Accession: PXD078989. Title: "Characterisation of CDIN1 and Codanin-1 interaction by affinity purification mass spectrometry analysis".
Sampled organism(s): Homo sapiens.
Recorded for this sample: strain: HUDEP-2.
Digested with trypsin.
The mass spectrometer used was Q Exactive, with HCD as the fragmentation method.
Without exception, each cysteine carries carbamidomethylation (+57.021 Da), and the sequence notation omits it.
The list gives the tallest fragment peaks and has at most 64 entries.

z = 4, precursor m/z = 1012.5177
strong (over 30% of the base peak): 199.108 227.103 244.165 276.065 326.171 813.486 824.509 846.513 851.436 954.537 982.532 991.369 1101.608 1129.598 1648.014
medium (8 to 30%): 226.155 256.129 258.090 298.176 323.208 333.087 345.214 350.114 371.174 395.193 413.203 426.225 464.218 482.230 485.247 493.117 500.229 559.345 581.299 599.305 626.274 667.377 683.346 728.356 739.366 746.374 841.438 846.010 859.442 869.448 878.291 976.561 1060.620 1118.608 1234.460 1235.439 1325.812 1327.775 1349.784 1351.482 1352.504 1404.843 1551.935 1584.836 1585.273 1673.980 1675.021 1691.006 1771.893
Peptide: unidentified